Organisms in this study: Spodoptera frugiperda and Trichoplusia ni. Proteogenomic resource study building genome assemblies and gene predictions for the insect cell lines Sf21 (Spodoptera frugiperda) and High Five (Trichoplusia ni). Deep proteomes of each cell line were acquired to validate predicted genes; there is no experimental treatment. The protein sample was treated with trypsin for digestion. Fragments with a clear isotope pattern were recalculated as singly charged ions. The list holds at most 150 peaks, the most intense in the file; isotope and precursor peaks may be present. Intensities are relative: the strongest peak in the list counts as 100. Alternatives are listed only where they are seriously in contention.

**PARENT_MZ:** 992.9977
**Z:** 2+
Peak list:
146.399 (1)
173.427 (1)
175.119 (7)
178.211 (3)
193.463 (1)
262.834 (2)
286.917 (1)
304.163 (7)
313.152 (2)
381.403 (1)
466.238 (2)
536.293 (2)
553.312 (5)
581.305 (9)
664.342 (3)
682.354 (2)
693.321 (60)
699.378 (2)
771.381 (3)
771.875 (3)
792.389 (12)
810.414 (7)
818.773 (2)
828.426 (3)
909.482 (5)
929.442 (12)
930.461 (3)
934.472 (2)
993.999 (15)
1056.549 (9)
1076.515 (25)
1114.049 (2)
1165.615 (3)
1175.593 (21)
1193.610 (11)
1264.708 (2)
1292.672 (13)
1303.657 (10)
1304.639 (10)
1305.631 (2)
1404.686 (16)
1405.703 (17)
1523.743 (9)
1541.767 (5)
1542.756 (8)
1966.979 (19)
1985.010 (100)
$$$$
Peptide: VGSSLHTQVFHVPYEER
How sure: very strong
Alternative assignments: none found
PTMs: none | Chemical formula: C89H133N25O27 | Explained intensity: 56% | Backbone bonds with an ion: 10 of 16
Matched peaks: 175.119 y1, 304.163 y2, 693.321 y5, 792.389 y6, 929.442 y7, 1076.515 y8, 1175.593 y9, 1303.657 y10, 1404.686 y11, 1541.767 y12, 771.381 y12++, 581.305 b6, 682.354 b7, 810.414 b8, 909.482 b9, 1056.549 b10, 1193.610 b11, 1292.672 b12, 1523.743 y12-H2O, 934.472 y16-H2O++, 313.152 b4-H2O, 664.342 b7-H2O, 553.312 a6, 1165.615 a11